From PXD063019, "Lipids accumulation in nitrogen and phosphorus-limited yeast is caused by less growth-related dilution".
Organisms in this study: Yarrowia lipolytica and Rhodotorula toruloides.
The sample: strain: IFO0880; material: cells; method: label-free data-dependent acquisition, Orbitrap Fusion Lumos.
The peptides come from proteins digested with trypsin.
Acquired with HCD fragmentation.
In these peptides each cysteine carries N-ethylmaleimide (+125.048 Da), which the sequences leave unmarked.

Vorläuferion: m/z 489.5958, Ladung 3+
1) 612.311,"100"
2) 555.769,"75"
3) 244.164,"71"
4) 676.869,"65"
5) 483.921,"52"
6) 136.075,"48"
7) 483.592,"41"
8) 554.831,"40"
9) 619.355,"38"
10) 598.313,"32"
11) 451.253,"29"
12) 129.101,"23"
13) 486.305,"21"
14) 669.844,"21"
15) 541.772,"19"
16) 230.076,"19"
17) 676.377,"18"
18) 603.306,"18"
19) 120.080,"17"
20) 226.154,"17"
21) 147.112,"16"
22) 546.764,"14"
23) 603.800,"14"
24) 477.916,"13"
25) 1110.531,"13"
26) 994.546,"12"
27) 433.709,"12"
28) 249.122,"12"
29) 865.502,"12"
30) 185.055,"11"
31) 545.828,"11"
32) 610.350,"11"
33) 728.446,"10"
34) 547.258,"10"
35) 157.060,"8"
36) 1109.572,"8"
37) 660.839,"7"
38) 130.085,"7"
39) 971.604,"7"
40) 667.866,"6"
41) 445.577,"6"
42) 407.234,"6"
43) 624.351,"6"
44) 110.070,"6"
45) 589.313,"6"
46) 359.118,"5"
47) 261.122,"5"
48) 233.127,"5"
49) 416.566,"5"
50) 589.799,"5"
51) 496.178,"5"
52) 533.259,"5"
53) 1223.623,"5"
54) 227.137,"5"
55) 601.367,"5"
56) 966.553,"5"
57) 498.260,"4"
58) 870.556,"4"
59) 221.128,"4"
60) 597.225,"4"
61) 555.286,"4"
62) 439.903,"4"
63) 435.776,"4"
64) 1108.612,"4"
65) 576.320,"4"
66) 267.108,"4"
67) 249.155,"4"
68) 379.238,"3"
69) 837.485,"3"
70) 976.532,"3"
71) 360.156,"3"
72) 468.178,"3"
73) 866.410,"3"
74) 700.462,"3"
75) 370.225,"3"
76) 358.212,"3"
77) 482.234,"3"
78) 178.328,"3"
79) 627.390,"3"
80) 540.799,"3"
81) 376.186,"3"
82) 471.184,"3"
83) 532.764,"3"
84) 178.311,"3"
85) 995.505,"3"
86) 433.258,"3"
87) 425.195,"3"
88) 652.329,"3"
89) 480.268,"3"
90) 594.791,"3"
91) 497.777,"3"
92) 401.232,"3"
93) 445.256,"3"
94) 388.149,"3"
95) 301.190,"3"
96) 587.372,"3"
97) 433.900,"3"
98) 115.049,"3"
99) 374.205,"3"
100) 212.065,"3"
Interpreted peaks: 110.070 immonium H, 120.080 immonium F, 129.101 y1-H2O, 130.085 y1-NH3, 147.112 y1, 212.065 b2-H2O, 226.154 y2-H2O, 227.137 y2-NH3, 230.076 b2, 244.164 y2, 267.108 int. EH, 301.190 y5++, 358.212 int. PFI, 359.118 b3, 370.225 y9+++, 379.238 y6++, 401.232 int. RPF, 425.195 b7-NH3++, 433.709 b7++, 435.776 y7++, 451.253 y11+++, 482.234 b8++, 483.592 prec-H2O+++, 483.921 prec-NH3+++, 486.305 y8++, 496.178 b4, 545.828 y9-H2O++, 546.764 b9-H2O++, 547.258 b9-NH3++, 554.831 y9++, 555.769 b9++, 597.225 b5, 601.367 y5, 603.306 b10-H2O++, 603.800 b10-NH3++, 610.350 y10-H2O++, 612.311 b10++, 619.355 y10++, 652.329 b11-NH3++, 660.839 b11++, 667.866 y11-NH3++, 676.377 y11++, 866.410 b7, 870.556 y7, 971.604 y8, 1110.531 b9, 1223.623 b10
Match: DNEHTIRPFIPK
Confidence: 99%
Mods: none
Precursor error: -1.5 ppm
Cleavages seen: 11 of 11
Measured neutral mass: 1465.766 Da